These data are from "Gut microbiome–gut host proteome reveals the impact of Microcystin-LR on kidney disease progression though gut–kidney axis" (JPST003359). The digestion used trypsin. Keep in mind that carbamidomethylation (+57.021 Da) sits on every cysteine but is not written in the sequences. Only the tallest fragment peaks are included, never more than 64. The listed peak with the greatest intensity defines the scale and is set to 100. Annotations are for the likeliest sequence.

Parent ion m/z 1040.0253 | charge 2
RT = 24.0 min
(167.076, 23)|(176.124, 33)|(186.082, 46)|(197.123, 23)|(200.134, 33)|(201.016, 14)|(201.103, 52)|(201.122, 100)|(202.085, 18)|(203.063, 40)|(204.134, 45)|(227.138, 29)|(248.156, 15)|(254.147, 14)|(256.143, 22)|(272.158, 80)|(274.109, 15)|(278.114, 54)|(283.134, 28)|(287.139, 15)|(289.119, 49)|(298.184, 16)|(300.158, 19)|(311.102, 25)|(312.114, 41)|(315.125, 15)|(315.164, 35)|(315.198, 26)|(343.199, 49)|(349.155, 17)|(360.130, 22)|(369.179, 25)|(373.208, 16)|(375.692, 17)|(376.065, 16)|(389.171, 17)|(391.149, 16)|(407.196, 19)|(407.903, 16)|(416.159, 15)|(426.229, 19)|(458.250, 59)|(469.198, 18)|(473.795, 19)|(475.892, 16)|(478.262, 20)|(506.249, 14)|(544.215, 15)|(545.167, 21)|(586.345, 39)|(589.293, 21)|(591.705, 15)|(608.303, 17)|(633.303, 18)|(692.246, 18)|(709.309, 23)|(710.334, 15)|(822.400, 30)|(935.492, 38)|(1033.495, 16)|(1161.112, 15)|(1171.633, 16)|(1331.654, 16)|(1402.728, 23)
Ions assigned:
- 201.122: b2
- 254.147: b3-H2O
- 272.158: b3
- 287.139: int. QAS
- 315.198: a4
- 343.199: b4
- 360.130: int. ACQ
- 407.196: int. AAYT
- 458.250: y3
- 478.262: a5
- 506.249: b5
- 586.345: y4
- 589.293: b6-H2O
What it could be:
#1 SLAAYTAACQASGAAVKPWR: fairly confident
Mods: only the fixed ones
Molecular formula: C91H143N27O27S
Precursor mass error: -0.3 ppm
Matched intensity: 28%